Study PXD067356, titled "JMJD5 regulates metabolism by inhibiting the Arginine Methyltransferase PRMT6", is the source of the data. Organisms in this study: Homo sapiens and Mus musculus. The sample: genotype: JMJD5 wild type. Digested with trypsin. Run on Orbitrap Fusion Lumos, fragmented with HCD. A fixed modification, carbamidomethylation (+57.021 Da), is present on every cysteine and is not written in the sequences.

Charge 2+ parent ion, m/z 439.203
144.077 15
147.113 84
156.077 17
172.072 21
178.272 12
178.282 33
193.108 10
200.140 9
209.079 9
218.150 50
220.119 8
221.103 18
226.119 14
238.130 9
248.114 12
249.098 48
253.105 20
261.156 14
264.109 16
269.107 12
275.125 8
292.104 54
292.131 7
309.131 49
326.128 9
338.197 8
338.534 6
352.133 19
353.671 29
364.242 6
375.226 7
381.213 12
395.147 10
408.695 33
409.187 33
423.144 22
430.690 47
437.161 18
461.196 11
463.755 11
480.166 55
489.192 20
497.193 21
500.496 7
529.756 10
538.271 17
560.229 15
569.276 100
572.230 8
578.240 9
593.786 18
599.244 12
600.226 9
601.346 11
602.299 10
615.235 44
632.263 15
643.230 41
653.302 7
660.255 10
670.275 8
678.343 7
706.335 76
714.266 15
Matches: {"(carb)-QHMGYAK": 0.80}
Measured neutral mass: 876.391 Da
Interpreted peaks:
144.077 15 a1
147.113 84 y1
156.077 17 none
172.072 21 b1
178.272 12 none
178.282 33 none
193.108 10 none
200.140 9 y2-H2O
209.079 9 none
218.150 50 y2
220.119 8 none
221.103 18 none
226.119 14 none
238.130 9 none
248.114 12 none
249.098 48 b4(2+)
253.105 20 none
261.156 14 none
264.109 16 none
269.107 12 int HM
275.125 8 none
292.104 54 b2-NH3
292.131 7 int GYA
309.131 49 b2
326.128 9 int HMG
338.197 8 none
338.534 6 none
352.133 19 int MGY
353.671 29 y6(2+)
364.242 6 none
375.226 7 none
381.213 12 y3
395.147 10 none
408.695 33 none
409.187 33 none
423.144 22 b3-NH3
430.690 47 precursor-NH3(2+)
437.161 18 none
461.196 11 none
463.755 11 none
480.166 55 b4-NH3
489.192 20 int HMGY
497.193 21 b4
500.496 7 none
529.756 10 none
538.271 17 none
560.229 15 none
569.276 100 y5
572.230 8 none
578.240 9 none
593.786 18 none
599.244 12 none
600.226 9 none
601.346 11 none
602.299 10 none
615.235 44 none
632.263 15 a5
643.230 41 b5-NH3
653.302 7 none
660.255 10 b5
670.275 8 none
678.343 7 none
706.335 76 y6
714.266 15 b6-NH3